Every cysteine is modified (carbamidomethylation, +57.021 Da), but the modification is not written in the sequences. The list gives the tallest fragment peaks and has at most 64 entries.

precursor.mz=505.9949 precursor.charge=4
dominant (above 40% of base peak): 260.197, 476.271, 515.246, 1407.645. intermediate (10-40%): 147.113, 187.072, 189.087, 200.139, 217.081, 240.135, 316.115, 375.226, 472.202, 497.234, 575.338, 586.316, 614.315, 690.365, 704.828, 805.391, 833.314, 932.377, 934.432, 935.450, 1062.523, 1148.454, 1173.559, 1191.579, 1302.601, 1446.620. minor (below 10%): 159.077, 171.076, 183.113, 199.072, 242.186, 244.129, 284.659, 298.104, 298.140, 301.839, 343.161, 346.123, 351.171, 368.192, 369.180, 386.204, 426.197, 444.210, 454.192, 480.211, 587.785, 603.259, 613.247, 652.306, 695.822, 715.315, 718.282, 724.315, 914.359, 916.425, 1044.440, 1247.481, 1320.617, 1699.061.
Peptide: AKGEEVSEEKEDDVTDLK (99%)
PTMs: none | Molecular formula: C83H137N21O37 | Error: +1.0 ppm | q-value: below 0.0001 | Protein: PCI domain-containing protein (SMACR_04308, A0A8S9A2G9) | Position in protein: 228-245 | Organism: Sordaria macrospora | Neutral mass: 2019.950 Da | Residues whose order the peaks leave open: A1-K2, G3-E4
Annotated peaks: [(147.113, "y1"), (159.077, "int. GE-CO"), (183.113, "b2-NH3"), (187.072, "int. GE"), (189.087, "int. SE-CO"), (199.072, "int. SE-H2O"), (200.139, "b2"), (217.081, "int. SE"), (240.135, "b3-NH3"), (242.186, "y2-H2O"), (260.197, "y2"), (298.104, "int. GEE-H2O"), (316.115, "int. GEE"), (346.123, "int. SEE"), (351.171, "b7 2+"), (368.192, "b4-H2O"), (369.180, "b4-NH3"), (375.226, "y3"), (386.204, "b4"), (444.210, "int. KGEE"), (476.271, "y4"), (480.211, "b9 2+"), (497.234, "b5-H2O"), (515.246, "b5"), (575.338, "y5"), (586.316, "a6"), (587.785, "y10-NH3 2+"), (614.315, "b6"), (652.306, "y11-NH3 2+"), (690.365, "y6"), (695.822, "y12-NH3 2+"), (805.391, "y7"), (916.425, "y8-H2O"), (934.432, "y8"), (1062.523, "y9"), (1173.559, "y10-H2O"), (1191.579, "y10"), (1302.601, "y11-H2O"), (1320.617, "y11"), (1407.645, "y12"), (1446.620, "b13")]

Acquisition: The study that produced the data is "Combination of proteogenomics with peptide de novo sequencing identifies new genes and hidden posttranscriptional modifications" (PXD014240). The sample was sourced from Sordaria macrospora. The sample: strain: R19027 (wild type); genotype: wild type; genome: PRJNA391581; material: mycelium; time: 7 days; medium: BMM liquid medium; method: trypsin digestion, pH 8. Protease for the digest: trypsin.